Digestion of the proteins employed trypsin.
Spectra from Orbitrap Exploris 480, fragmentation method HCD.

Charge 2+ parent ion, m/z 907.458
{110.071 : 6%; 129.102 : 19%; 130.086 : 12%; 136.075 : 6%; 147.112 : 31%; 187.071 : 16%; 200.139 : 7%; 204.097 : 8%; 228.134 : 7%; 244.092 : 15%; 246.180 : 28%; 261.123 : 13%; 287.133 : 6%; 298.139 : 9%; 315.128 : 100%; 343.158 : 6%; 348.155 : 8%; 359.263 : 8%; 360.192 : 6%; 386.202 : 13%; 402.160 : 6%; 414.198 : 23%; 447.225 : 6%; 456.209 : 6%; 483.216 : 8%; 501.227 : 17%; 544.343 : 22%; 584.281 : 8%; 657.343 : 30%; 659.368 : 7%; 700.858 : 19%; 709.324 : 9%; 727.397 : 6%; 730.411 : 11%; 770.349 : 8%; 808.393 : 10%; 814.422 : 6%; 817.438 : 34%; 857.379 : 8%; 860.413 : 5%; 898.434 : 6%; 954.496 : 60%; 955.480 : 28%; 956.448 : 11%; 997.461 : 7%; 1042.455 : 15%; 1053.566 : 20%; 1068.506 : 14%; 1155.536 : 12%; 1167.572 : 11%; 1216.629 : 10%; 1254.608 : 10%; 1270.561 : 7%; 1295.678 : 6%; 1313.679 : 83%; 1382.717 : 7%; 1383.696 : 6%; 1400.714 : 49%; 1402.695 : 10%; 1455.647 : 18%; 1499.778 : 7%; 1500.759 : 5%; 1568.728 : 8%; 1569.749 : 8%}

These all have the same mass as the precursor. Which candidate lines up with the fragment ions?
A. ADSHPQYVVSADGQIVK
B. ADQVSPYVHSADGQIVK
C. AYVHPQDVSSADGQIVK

B, i.e. ADQVSPYVHSADGQIVK. b and y ion matches: 14 for A, 26 for B and 12 for C.

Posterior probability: 99%
Ions assigned: 110.071 [immonium H] | 129.102 [y1-H2O] | 130.086 [y1-NH3] | 136.075 [immonium Y] | 147.112 [y1] | 187.071 [b2] | 200.139 [int(QV-CO)] | 228.134 [int(QV)] | 244.092 [int(DQ)] | 246.180 [y2] | 261.123 [int(PY)] | 287.133 [a3] | 315.128 [b3] | 343.158 [int(DQV)] | 348.155 [int(SPY)] | 359.263 [y3] | 360.192 [int(PYV)] | 386.202 [a4] | 414.198 [b4] | 447.225 [int(VSPY)] | 483.216 [b5-H2O] | 501.227 [b5] | 544.343 [y5] | 584.281 [int(PYVHS)] | 657.343 [y12 2+] | 659.368 [y6] | 700.858 [y13 2+] | 730.411 [y7] | 814.422 [y15 2+] | 817.438 [y8] | 860.413 [b8] | 954.496 [y9] | 997.461 [b9] | 1053.566 [y10] | 1155.536 [b11] | 1216.629 [y11] | 1270.561 [b12] | 1295.678 [y12-H2O] | 1313.679 [y12] | 1383.696 [y13-NH3] | 1400.714 [y13] | 1455.647 [b14] | 1499.778 [y14] | 1568.728 [b15]